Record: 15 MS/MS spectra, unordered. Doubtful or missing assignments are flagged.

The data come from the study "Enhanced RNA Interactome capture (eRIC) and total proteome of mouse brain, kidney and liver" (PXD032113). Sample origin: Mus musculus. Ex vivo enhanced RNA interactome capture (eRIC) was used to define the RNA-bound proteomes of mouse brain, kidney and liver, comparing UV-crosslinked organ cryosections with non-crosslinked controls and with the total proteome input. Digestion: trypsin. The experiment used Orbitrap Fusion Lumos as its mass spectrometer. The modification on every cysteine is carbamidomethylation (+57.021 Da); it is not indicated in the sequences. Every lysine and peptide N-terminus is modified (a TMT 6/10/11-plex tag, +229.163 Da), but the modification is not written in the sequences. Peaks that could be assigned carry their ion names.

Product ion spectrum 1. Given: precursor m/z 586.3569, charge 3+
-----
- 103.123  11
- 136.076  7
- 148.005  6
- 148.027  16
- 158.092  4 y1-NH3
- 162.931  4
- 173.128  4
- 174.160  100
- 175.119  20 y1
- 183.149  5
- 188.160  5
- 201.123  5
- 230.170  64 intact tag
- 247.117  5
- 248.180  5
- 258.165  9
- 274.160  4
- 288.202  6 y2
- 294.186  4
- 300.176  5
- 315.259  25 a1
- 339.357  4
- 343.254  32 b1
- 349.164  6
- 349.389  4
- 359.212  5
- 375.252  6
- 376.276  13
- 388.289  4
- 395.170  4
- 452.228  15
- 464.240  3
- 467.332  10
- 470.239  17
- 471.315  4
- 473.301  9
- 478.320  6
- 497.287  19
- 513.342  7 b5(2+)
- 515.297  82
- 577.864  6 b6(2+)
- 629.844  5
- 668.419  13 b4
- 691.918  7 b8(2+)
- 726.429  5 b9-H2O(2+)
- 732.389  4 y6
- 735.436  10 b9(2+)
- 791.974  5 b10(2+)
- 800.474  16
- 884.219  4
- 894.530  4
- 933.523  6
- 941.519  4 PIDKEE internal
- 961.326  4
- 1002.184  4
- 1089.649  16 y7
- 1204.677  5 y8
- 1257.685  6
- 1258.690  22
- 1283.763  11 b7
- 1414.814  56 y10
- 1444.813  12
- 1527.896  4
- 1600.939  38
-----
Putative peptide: LPIDKEEVSLR
Confidence in the match: confident, 99%
Other contenders: none close
PTMs: only the fixed ones | Share of listed intensity explained: 36% | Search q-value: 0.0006 | Order taken from the database: P2-I3

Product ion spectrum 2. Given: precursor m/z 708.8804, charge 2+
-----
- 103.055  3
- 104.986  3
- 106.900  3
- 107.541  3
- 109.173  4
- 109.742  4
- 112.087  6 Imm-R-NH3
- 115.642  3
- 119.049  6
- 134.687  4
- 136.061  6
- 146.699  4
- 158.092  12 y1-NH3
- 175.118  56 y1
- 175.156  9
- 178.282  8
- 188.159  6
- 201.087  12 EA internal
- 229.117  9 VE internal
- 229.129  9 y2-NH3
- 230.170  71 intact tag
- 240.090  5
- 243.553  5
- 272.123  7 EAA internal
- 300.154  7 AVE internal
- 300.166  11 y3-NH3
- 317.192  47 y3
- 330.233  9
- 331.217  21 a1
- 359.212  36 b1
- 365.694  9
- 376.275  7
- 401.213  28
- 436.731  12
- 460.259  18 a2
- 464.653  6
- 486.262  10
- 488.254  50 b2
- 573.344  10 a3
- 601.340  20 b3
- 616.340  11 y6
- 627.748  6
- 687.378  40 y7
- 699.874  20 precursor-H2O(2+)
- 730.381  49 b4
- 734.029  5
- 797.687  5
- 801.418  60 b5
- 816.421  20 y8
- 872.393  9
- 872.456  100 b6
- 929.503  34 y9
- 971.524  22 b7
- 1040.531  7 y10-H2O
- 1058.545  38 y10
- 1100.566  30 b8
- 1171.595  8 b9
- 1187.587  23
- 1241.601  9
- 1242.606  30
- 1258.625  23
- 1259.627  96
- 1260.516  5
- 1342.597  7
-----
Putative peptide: EEIEAAVEAAR
Confidence in the match: confident, 99%
Other contenders: none close
PTMs: only the fixed ones | Share of listed intensity explained: 69% | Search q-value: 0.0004 | Order taken from the database: none

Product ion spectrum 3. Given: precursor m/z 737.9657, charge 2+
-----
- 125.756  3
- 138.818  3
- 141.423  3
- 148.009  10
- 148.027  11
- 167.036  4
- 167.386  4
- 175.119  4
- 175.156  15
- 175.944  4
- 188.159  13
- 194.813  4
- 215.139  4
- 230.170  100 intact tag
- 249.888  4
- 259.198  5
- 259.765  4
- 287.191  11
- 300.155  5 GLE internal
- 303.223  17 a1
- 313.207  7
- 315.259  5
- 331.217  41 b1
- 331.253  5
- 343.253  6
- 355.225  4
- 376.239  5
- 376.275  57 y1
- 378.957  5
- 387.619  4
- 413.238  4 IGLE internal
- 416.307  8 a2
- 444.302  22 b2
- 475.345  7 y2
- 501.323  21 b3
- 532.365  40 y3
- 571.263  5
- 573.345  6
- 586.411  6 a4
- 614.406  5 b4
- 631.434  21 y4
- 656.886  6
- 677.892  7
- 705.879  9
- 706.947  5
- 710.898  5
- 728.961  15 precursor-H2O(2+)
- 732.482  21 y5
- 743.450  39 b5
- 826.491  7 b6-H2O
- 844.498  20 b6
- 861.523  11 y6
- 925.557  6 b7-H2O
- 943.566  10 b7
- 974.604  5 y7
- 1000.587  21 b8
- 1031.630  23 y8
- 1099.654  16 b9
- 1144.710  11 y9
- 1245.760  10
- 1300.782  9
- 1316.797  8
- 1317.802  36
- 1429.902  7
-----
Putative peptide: TIGLETVGVK
Confidence in the match: confident, 99%
Other contenders: none close
PTMs: only the fixed ones | Share of listed intensity explained: 68% | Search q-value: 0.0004 | Order taken from the database: none

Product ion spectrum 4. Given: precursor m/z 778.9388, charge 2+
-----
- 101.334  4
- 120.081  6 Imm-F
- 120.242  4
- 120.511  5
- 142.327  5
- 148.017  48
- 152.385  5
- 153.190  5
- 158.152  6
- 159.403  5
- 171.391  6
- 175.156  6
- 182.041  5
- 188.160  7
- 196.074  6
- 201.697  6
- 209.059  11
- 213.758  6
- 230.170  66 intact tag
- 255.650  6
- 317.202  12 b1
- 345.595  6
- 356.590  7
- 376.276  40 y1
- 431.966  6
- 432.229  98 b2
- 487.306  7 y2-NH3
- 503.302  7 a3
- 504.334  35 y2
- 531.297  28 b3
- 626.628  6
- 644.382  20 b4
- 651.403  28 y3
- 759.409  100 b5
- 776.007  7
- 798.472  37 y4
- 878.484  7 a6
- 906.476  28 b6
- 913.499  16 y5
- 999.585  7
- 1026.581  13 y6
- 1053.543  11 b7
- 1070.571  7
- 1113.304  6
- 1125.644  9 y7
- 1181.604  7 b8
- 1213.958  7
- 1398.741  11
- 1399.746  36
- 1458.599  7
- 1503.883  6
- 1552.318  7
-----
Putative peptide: SDVLDFFQK
Confidence in the match: confident, 99%
Other contenders: none close
PTMs: only the fixed ones | Share of listed intensity explained: 68% | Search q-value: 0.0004 | Order taken from the database: none

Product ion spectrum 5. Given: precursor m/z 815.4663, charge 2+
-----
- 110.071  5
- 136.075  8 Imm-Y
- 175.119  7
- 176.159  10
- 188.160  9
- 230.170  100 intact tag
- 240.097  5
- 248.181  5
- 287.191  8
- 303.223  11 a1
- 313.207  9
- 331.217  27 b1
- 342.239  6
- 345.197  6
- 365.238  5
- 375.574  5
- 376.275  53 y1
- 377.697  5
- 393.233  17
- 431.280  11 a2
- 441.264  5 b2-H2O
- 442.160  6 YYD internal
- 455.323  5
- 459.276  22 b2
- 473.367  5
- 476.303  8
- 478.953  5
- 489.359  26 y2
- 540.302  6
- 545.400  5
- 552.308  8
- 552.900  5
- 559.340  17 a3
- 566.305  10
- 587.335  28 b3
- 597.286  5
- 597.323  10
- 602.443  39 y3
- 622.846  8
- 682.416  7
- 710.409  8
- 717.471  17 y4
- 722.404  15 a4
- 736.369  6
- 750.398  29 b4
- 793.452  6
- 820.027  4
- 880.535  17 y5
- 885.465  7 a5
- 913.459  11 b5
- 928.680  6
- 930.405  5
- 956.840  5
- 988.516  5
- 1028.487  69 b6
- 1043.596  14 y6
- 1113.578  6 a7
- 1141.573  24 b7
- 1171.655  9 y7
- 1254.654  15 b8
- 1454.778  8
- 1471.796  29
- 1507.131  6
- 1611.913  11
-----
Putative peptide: TQQYYDILK
Confidence in the match: confident, 99%
Other contenders: none close
PTMs: only the fixed ones | Share of listed intensity explained: 67% | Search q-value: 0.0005 | Order taken from the database: none

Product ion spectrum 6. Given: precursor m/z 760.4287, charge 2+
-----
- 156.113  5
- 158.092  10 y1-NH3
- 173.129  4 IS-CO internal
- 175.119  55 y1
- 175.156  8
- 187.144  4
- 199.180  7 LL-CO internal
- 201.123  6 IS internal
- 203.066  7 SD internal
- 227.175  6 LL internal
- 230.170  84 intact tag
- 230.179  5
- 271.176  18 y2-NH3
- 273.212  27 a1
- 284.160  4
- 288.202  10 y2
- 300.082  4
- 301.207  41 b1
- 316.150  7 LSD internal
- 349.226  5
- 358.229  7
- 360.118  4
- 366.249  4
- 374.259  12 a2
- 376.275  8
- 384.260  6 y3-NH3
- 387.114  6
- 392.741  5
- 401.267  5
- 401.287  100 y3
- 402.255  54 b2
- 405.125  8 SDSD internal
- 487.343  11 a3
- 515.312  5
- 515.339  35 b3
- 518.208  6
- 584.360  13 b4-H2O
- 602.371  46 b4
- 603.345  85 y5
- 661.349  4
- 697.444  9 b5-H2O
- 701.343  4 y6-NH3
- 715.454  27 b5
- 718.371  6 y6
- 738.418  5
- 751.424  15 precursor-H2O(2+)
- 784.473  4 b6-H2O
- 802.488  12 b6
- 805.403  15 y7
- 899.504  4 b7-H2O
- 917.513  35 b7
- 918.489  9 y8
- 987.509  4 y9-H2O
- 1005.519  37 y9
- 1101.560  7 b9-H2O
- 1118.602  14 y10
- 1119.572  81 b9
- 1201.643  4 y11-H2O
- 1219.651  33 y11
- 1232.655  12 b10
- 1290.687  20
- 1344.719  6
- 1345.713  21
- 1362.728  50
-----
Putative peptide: ATISLSDSDLLR
Confidence in the match: confident, 99%
Other contenders: none close
PTMs: only the fixed ones | Share of listed intensity explained: 84% | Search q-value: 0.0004 | Order taken from the database: S8-D9

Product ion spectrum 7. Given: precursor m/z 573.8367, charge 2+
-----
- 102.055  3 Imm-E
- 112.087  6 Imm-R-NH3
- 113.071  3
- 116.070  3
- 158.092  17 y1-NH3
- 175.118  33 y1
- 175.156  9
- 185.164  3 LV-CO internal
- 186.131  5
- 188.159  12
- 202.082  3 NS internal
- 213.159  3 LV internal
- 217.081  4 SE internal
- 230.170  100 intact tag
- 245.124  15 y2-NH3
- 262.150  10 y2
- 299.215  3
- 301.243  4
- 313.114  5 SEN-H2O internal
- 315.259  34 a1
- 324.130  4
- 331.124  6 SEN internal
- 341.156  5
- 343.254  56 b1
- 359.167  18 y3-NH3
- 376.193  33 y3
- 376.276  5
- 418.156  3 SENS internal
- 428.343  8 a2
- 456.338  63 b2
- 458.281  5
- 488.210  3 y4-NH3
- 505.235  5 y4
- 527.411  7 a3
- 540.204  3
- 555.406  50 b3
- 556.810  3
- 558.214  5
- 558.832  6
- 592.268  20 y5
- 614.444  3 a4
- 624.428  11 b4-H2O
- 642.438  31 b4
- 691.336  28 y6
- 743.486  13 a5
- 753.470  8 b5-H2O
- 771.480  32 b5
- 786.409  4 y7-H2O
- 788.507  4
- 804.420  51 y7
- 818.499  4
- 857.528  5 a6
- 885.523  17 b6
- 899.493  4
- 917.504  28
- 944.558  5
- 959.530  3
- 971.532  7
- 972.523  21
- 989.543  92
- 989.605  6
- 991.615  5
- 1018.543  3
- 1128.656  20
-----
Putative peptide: LLVSENSR
Confidence in the match: confident, 99%
Other contenders: none close
PTMs: only the fixed ones | Share of listed intensity explained: 72% | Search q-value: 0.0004 | Order taken from the database: none

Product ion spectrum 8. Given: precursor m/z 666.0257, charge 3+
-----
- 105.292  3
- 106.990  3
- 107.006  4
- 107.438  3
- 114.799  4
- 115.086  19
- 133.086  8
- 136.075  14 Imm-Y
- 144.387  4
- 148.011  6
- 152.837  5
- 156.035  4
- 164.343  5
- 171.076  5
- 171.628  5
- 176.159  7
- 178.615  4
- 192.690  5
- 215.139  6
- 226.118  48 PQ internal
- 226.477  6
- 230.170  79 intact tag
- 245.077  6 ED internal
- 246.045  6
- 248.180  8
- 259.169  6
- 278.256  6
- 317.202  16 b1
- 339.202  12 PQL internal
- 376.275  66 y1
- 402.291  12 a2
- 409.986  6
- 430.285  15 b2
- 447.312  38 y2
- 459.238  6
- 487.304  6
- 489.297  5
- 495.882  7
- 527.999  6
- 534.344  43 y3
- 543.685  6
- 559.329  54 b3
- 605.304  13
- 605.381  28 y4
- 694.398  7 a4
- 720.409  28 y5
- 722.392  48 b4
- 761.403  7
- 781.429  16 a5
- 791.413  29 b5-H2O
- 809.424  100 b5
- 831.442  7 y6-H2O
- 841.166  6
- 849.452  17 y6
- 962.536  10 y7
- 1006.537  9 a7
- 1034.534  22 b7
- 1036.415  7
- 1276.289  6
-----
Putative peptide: SIEYSPQLEDASAK
Confidence in the match: confident, 99%
Other contenders: none close
PTMs: only the fixed ones | Share of listed intensity explained: 77% | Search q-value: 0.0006 | Order taken from the database: P6-Q7

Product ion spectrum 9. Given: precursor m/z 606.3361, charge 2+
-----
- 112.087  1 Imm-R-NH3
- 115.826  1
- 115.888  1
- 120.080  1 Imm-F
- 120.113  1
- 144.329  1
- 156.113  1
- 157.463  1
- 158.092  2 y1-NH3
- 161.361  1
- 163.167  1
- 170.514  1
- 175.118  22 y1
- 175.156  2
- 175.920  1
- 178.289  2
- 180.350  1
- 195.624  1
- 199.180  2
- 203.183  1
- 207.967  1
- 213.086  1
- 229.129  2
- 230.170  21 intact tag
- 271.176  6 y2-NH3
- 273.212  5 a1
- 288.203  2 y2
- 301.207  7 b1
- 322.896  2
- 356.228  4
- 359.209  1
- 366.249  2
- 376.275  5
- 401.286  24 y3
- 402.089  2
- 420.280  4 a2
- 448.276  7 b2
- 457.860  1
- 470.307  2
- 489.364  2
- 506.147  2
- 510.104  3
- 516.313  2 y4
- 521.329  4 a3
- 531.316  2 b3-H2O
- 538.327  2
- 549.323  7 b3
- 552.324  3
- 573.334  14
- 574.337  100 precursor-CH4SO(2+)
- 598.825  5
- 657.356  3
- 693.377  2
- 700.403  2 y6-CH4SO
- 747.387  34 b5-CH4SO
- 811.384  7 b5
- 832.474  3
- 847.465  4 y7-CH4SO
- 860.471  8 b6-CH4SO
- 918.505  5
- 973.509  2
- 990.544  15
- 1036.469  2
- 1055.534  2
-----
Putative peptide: AFTM[Oxidation]DILR
Confidence in the match: confident, 99%
Other contenders: none close
PTMs: oxidation on M4 | Share of listed intensity explained: 72% | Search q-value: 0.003 | Order taken from the database: none

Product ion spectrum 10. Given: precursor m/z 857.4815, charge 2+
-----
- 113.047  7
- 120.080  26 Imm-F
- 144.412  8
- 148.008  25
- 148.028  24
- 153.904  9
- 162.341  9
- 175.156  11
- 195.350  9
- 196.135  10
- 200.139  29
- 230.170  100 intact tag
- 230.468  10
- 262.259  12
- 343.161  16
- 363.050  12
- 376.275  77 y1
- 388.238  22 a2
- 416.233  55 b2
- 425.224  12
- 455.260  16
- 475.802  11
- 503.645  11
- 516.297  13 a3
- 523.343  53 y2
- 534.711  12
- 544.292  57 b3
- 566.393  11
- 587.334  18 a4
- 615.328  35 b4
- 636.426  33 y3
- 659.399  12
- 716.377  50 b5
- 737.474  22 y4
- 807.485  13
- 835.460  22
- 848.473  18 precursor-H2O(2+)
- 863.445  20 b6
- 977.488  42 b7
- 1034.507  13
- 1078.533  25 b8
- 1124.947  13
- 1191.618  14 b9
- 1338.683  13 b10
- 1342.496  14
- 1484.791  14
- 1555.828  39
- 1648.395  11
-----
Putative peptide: GEQATFNTLFK
Confidence in the match: confident, 99%
Other contenders: none close
PTMs: only the fixed ones | Share of listed intensity explained: 62% | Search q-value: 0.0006 | Order taken from the database: G1-E2

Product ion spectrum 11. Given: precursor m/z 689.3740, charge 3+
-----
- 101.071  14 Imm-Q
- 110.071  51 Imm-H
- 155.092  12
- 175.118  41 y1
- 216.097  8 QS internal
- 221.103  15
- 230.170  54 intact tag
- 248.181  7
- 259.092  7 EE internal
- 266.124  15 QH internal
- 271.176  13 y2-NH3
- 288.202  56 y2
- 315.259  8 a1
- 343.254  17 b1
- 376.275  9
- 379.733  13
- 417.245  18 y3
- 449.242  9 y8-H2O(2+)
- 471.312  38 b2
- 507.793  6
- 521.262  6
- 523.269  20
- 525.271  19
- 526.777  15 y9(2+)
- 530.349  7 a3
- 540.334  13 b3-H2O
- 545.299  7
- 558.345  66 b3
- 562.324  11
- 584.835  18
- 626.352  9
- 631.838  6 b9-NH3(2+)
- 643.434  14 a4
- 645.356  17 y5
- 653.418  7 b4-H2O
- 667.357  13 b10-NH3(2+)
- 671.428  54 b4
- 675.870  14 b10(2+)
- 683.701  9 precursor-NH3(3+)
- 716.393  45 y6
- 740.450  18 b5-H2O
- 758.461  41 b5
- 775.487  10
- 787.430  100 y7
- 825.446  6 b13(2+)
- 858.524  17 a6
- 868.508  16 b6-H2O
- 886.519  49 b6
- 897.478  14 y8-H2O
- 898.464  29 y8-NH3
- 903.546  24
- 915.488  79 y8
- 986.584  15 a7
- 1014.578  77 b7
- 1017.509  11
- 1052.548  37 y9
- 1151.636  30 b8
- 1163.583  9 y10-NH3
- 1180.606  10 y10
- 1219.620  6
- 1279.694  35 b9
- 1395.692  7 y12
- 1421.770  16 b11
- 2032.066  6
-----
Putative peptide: LQSLSQQHQAAVEELR
Confidence in the match: confident, 99%
Other contenders: none close
PTMs: only the fixed ones | Share of listed intensity explained: 86% | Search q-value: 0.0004 | Order taken from the database: V12-E13

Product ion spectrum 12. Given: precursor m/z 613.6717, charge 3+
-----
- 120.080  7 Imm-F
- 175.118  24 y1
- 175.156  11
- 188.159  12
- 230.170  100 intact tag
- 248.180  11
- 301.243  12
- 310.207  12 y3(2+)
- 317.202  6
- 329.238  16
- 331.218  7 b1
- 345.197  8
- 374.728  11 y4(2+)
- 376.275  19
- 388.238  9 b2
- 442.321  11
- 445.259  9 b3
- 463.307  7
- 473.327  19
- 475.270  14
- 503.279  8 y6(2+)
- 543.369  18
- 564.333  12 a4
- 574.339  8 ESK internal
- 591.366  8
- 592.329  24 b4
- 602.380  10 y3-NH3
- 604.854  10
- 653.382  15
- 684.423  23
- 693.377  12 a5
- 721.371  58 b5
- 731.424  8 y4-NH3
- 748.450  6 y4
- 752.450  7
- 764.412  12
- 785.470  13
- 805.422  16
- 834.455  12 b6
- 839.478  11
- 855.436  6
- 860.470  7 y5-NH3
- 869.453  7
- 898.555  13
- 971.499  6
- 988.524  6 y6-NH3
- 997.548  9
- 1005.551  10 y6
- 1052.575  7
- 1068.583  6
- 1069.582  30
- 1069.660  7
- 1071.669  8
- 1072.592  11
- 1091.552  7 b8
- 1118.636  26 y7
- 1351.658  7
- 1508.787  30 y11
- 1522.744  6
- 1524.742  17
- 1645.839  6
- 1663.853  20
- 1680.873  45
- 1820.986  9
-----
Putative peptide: TGGFEIQEESKR
Confidence in the match: confident, 99%
Other contenders: none close
PTMs: only the fixed ones | Share of listed intensity explained: 46% | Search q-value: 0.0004 | Order taken from the database: Q7-E8, S10-K11

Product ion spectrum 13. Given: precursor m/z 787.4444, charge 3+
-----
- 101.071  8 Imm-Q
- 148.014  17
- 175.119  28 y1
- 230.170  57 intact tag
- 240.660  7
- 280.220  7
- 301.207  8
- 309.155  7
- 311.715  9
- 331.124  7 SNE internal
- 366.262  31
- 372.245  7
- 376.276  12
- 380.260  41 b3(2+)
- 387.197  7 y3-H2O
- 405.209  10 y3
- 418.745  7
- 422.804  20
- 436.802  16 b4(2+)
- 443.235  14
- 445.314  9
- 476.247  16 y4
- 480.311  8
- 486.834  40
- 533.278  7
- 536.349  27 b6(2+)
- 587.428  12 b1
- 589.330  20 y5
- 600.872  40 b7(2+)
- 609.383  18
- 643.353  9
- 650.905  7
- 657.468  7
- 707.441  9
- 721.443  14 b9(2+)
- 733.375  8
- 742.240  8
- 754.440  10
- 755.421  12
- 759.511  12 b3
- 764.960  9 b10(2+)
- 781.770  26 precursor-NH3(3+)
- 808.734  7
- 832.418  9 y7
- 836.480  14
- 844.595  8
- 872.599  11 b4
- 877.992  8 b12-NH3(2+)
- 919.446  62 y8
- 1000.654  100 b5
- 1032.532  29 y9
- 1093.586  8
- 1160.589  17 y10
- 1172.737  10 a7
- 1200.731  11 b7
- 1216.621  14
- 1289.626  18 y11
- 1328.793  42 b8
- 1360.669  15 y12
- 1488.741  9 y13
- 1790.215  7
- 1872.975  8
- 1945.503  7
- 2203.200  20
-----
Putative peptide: KATLQAEQLSNELATER
Confidence in the match: confident, 99%
Other contenders: none close
PTMs: only the fixed ones | Share of listed intensity explained: 64% | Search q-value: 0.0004 | Order taken from the database: A2-T3, N11-E12, T15-E16

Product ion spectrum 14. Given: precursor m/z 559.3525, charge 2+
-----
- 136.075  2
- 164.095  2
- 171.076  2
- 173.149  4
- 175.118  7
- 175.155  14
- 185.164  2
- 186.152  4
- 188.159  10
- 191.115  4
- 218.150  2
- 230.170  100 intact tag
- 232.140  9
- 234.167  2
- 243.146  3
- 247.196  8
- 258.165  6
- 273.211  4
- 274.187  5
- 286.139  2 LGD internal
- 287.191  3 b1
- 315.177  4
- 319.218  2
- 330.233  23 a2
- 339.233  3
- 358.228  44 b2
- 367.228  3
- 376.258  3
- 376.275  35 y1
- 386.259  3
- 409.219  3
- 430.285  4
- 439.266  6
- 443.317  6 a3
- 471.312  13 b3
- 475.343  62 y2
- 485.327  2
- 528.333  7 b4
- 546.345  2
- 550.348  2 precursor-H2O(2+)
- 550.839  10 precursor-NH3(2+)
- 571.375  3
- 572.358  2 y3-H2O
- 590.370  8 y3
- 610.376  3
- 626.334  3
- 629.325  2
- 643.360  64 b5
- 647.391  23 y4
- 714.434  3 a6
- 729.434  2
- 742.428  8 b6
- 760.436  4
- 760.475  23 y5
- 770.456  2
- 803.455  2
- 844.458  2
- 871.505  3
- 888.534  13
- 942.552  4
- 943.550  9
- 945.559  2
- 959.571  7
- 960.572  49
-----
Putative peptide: GALGDVK
Confidence in the match: possible, 50%
Other contenders: GAGLDVK (unlikely, 20%); another sequence or form (unlikely, 30%)
Two adjacent residues could be the other way round.

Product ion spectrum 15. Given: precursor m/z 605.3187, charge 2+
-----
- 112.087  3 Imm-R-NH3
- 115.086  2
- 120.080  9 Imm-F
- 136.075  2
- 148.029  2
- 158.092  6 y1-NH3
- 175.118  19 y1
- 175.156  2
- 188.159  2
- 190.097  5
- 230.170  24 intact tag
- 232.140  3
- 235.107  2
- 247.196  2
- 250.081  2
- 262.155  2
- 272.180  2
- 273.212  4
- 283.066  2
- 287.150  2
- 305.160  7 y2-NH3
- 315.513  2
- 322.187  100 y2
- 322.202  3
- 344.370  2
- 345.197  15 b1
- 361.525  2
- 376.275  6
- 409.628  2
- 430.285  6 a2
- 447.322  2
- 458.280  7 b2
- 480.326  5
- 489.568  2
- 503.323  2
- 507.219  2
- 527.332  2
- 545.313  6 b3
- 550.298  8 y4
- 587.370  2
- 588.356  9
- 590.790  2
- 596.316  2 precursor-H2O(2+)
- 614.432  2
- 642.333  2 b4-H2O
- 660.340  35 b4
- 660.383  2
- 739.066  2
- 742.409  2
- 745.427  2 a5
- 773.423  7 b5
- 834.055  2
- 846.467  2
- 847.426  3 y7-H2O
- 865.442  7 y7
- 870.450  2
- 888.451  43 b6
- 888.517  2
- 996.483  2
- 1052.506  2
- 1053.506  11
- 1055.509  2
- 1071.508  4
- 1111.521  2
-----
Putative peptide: DLSDLDFR
Confidence in the match: confident, 99%
Other contenders: none close
PTMs: only the fixed ones | Share of listed intensity explained: 73% | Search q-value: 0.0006 | Order taken from the database: none